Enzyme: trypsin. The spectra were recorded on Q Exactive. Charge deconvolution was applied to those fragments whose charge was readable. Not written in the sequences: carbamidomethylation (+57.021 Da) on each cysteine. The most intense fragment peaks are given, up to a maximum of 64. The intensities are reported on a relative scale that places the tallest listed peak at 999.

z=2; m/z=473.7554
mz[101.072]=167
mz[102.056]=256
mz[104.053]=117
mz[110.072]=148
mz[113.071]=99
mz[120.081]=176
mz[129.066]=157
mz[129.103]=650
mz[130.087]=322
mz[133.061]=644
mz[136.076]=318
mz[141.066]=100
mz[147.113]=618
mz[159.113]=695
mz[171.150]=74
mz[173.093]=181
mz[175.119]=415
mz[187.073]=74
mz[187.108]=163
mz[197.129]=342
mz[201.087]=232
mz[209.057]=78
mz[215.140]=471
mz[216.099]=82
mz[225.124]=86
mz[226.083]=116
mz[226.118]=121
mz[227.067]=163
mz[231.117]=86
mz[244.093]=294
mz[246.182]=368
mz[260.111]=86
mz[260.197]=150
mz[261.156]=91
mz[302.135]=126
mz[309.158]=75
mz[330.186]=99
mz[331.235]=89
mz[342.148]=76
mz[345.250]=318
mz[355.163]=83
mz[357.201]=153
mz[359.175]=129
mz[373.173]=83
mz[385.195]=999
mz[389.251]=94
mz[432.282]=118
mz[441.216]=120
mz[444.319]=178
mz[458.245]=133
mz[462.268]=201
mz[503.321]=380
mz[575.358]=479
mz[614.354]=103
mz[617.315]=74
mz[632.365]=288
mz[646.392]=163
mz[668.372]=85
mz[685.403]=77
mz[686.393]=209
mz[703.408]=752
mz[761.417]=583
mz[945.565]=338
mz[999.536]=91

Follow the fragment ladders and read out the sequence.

The neutral mass calculated from the precursor m/z 473.7554 and charge 2+ is 945.496 Da.

y series from the C-terminal end, starting value H2O + H+ (19.018):
y1 147.113: +128.095 = K
y2 246.182: +99.069 = V
y3 345.250: +99.068 = V
y4 444.319: +99.069 = V
y5 575.358: +131.039 = M
From the final y ion to the full peptide (MH+): 371.15 = a gap, left open

These steps get as far as [371.15]MVVVK, leaving the gaps open.

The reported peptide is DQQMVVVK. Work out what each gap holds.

- DQQ: calculated 371.144, observed 371.15
The whole peptide comes to 945.495 Da, against 945.496 measured.

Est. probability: 0.99
Peak assignments: 147.11 [y(1)], 246.18 [y(2)], 345.25 [y(3)], 444.32 [y(4)], 575.36 [y(5)], 244.09 [b(2)], 129.10 [y(1)-H2O], 130.09 [y(1)-NH3], 686.39 [y(6)-NH3], 226.08 [b(2)-H2O], 227.07 [b(2)-NH3], 216.10 [a(2)], 330.19 [int MVV], 359.18 [int QMV], 458.25 [int QMVV], 101.07 [imm(Q)], 104.05 [imm(M)]